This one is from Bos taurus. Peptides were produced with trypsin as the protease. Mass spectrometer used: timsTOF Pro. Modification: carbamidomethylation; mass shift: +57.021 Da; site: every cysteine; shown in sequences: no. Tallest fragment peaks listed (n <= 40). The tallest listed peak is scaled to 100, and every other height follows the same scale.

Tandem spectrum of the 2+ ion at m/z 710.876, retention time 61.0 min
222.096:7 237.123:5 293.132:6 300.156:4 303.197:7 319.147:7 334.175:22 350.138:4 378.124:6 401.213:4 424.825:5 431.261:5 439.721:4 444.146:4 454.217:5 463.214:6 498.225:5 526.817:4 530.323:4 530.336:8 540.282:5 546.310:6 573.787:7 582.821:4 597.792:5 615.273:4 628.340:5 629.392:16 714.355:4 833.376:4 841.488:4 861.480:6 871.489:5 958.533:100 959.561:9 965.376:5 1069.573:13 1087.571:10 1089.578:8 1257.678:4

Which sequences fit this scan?
1) YGIEPTMVVQGVK [secure]

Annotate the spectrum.
m/z 303.197: y3+
m/z 334.175: b3+
m/z 431.261: y4+
m/z 463.214: b4+
m/z 530.323: y5+
m/z 629.392: y6+
m/z 861.480: y8+
m/z 958.533: y9+
m/z 1069.573: y10-H2O+
m/z 1087.571: y10+
m/z 1257.678: y12+

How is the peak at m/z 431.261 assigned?
The ion y4+ gives the peak at m/z 431.261; it corresponds to the last 4 residues (QGVK), charge 1+.